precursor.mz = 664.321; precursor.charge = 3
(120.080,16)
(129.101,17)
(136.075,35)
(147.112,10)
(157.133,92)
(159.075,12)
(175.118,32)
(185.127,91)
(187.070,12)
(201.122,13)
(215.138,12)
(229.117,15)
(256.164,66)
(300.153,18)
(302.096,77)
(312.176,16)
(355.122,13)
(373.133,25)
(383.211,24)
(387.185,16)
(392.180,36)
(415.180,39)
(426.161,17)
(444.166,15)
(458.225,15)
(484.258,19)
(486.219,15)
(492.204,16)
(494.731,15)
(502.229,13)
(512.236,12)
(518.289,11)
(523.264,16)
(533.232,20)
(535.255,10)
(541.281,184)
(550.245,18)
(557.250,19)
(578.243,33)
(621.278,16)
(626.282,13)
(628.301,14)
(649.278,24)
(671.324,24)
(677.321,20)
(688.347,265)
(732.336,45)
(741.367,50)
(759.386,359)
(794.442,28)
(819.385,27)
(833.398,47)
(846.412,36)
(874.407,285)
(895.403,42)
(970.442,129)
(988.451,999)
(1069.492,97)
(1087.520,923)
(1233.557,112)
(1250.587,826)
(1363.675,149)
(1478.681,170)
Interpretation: ALAAN[+0.9840]ADLYVNDAFGTAHR
Match probability: 90%
Monoisotopic mass: 1989.9545 Da
Bond coverage: 15 of 18
Observed mass: 1989.941 Da
Residues the ladder does not order: A1-L2, A4-A6
Peak identities: 175.118 is y(1), 312.176 is y(2), 383.211 is y(3), 484.258 is y(4), 541.281 is y(5), 688.347 is y(6), 759.386 is y(7), 874.407 is y(8), 988.451 is y(9), 494.731 is y(9)²⁺, 1087.520 is y(10), 1250.587 is y(11), 1363.675 is y(12), 1478.681 is y(13), 185.127 is b(2), 256.164 is b(3), 741.367 is b(8), 523.264 is y(5)-H2O, 671.324 is y(6)-NH3, 970.442 is y(9)-H2O, 486.219 is y(9)-NH3²⁺, 535.255 is y(10)-H2O²⁺, 1233.557 is y(11)-NH3, 895.403 is y(17)-NH3²⁺, 157.133 is a(2), 159.075 is int(GT), 187.070 is int(AN[+0.9840]), 201.122 is int(DL-CO), 229.117 is int(DL), 300.153 is int(ADL), 302.096 is int(N[+0.9840]AD), 373.133 is int(AN[+0.9840]AD), 392.180 is int(DLY), 415.180 is int(N[+0.9840]ADL), 492.204 is int(YVND), 120.080 is F immonium, 136.075 is Y immonium

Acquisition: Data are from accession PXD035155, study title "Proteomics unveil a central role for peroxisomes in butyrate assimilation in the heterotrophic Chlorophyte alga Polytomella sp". Taxonomy: Polytomella sp. SAG 198.80. Total cell proteins stacked in 12% SDS-PAGE, in-gel trypsin digestion; nanoLC-MS/MS on Ultimate 3000 RSLCnano with C18 column (80 min gradient) and Q Exactive HF; label-free MS1 quantification. The sample: strain: SAG 198.80; material: cells; medium: HAP medium with acetate (1 gC/L); time: exponential growth phase. Peptides were produced with trypsin as the protease. Instrument used: Q Exactive HF.